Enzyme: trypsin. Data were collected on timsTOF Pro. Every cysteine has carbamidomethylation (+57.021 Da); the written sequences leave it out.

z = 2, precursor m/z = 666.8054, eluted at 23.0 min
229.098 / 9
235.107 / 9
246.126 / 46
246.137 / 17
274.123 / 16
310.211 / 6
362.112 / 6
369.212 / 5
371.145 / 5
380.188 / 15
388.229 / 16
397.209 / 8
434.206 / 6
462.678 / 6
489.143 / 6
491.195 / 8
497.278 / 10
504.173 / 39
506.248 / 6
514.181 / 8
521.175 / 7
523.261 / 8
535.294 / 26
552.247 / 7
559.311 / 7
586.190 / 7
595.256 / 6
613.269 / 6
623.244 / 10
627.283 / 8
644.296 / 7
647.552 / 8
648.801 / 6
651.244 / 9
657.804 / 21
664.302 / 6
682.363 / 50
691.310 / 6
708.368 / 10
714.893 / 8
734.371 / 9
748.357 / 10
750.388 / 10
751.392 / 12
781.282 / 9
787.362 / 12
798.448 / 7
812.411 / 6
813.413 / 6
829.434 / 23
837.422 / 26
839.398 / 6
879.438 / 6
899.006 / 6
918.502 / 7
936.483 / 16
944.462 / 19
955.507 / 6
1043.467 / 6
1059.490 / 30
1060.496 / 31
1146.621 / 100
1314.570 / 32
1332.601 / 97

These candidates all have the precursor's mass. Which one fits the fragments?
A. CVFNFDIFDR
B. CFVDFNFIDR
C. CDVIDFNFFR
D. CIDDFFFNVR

CIDDFFFNVR, listed as D. Count of matched b and y ions: 1 for A, 1 for B, 0 for C and 9 for D.

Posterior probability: 0.99
Ions assigned: 246.126 a2 | 274.123 b2 | 388.229 y3 | 504.173 b4 | 535.294 y4 | 623.244 a5 | 651.244 b5 | 657.804 precursor-H2O²⁺ | 682.363 y5 | 812.411 y6-NH3 | 813.413 y6-NH3+i | 829.434 y6 | 944.462 y7 | 1059.490 y8 | 1060.496 y8+i | 1332.601 precursor